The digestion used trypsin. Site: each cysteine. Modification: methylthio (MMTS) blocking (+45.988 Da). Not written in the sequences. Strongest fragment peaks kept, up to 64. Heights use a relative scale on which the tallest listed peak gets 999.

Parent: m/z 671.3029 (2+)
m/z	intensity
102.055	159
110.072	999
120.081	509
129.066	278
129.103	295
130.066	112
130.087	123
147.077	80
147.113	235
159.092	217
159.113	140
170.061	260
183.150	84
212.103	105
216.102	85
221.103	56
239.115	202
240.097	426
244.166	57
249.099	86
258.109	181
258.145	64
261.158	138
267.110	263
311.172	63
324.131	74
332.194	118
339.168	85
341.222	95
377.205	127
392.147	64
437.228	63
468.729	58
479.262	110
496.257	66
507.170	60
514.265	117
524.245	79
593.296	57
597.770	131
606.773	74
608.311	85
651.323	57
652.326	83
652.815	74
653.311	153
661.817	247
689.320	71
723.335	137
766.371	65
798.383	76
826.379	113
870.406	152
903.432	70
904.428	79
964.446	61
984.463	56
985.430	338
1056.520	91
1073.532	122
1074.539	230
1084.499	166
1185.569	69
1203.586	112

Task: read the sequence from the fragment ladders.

Precursor neutral mass is 1340.591 Da (m/z 671.3029, charge state 2+).

y-ion ladder, read starting at the C-terminus, from H2O plus a proton (19.018):
y1 147.113: +128.095 = K
y2 261.158: +114.045 = N
y3 332.194: +71.036 = A
y4 479.262: +147.068 = F
y5 608.311: +129.049 = E
y6 723.335: +115.024 = D
y7 870.406: +147.071 = F
y8 985.430: +115.024 = D
y9 1084.499: +99.069 = V
Interval from the last y ion to the full peptide (MH+): 257.10 = tentatively A + W, or E + Q, order unknown

What the steps support is <257.10>VDFDEFANK; they leave the rest open.

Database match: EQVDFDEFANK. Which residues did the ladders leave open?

- EQ: calculated 257.101, observed 257.10
Calculated mass 1340.588 Da; observed 1340.591 Da.

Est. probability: 99%
Fragment matches: a1 at 102.055, imm(F) at 120.081, y1-H2O at 129.103, y1-NH3 at 130.087, y1 at 147.113, b2-H2O at 240.097, b2 at 258.109, y2 at 261.158, y3 at 332.194, b3-H2O at 339.168, int FDE at 392.147, y4 at 479.262, int DFDE at 507.170, y10-H2O++ at 597.770, y10++ at 606.773, y5 at 608.311, y6 at 723.335, y7 at 870.406, y8 at 985.430, y9 at 1084.499